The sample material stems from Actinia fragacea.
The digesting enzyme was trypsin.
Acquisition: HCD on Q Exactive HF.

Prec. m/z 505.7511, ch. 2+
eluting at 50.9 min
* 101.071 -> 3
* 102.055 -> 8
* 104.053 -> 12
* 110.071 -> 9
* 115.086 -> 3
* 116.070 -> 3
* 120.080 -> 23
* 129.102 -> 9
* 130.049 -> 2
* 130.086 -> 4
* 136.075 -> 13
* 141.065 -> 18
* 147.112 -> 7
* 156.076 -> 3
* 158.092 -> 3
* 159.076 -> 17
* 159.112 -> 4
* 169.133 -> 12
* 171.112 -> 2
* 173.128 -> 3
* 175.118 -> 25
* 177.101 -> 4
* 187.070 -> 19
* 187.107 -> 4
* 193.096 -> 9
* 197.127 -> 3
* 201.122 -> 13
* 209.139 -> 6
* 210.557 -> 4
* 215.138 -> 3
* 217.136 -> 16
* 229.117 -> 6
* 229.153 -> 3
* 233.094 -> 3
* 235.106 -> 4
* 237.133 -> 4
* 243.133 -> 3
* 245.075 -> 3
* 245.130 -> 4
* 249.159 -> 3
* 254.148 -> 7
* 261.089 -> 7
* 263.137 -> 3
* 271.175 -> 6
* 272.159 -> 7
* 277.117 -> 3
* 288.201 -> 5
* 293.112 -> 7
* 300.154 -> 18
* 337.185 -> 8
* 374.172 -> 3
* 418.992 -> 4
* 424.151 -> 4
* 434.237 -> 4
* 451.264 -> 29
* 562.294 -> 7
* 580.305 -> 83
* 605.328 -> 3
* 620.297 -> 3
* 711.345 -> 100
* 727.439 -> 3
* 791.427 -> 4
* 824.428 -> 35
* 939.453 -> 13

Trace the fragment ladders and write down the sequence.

The 2+ precursor at m/z 505.7511 corresponds to a neutral mass of 1009.488 Da.

y fragments, read from the C-terminus, starting with one water and one proton (19.018):
y1 175.118: +156.100 = R
y2 288.201: +113.083 = L/I
y3 451.264: +163.063 = Y
y4 580.305: +129.041 = E
y5 711.345: +131.040 = M
y6 824.428: +113.083 = L/I
y7 939.453: +115.025 = D
What remains between the final y ion and the whole peptide (MH+)? 71.04 = A

b series, read from the N-terminus, starting from a proton (1.007):
b? 187.070: +186.063 = a mass that would fit W, or A + D, or E + G
b? 300.154: +113.084 = L/I

This spectrum was matched to ADLMEYIR, which has a computed mass of 1009.490 Da. The masses do not tell L from I, so that choice is not read from the ladders.

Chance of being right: 0.99
Assignments:
E immonium: 102.055
M immonium: 104.053
Y immonium: 136.075
y(1)-NH3: 158.092
a(2): 159.076
y(1): 175.118
b(2): 187.070
internal-DL-CO: 201.122
internal-LM-CO: 217.136
internal-DL: 229.117
internal-ME-CO: 233.094
internal-LM: 245.130
internal-ME: 261.089
y(2)-NH3: 271.175
a(3): 272.159
y(2): 288.201
internal-EY: 293.112
b(3): 300.154
internal-LME: 374.172
internal-MEY: 424.151
y(3)-NH3: 434.237
y(3): 451.264
y(4)-H2O: 562.294
y(4): 580.305
y(5): 711.345
y(6): 824.428
y(7): 939.453